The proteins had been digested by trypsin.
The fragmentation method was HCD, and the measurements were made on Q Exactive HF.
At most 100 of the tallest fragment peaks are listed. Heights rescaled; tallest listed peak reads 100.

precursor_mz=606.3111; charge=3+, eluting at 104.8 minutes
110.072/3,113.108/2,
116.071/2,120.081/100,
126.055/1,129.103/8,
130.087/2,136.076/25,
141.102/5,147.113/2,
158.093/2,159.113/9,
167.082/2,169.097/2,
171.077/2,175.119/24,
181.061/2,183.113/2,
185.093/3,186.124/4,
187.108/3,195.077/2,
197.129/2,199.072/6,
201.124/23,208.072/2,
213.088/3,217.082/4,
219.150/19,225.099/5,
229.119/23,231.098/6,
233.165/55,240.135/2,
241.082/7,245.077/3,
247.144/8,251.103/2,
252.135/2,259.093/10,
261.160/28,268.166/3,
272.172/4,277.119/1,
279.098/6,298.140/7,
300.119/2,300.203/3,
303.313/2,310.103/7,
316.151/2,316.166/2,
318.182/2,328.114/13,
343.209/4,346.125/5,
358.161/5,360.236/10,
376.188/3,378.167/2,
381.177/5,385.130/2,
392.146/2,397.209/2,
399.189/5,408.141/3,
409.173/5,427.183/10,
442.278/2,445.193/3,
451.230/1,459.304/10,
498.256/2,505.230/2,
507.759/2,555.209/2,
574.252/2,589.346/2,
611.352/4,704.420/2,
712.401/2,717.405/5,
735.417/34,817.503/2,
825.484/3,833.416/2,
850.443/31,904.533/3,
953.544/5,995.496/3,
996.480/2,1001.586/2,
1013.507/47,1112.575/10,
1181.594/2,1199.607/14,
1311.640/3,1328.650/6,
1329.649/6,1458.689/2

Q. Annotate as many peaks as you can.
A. y1 +R 175.119 | y2 +K(+57.02) 360.236 | y3 +V 459.304 | y5 +EF 735.417 | y6 +D 850.443 | y7 +Y 1013.507 | y8 +V 1112.575 | y9 +S 1199.607 | y10 +E 1328.650 | b2 +IF 261.160 | y1-17 158.093 | y2-17 343.209 | y3-17 442.278 | y4-17 589.346 | y5-18 717.405 | y6-17 833.416 | y7-18 995.496 | y7-17 996.480 | y7-18^2 498.256 | y9-18 1181.594 | a2 233.165 | int SV-28 159.113 | int SV-18 169.097 | int SV 187.108 | int ES-18 199.072 | int VE-28 201.124 | int ES 217.082 | int FV-28 219.150 | int VE 229.119 | int EE-28 231.098 | int EE-18 241.082 | int DE 245.077 | int FV 247.144 | int YD-28 251.103 | int EE 259.093 | int EF 277.119 | int YD 279.098 | int ESV-18 298.140 | int ESV 316.151 | int EES-18 328.114 | int EES 346.125 | int VEE 358.161 | int FVE 376.188 | int VYD 378.167 | int DEF 392.146 | int YDE 408.141 | int VEES 445.193 | int FVEE 505.230 | int YDEF 555.209 | immonium F 120.081 | immonium Y 136.076 | y10 M+1 1329.649

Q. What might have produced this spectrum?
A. IFVEESVYDEFVK(+57.02)R
Chance of being right: 90%

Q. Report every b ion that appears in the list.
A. b2.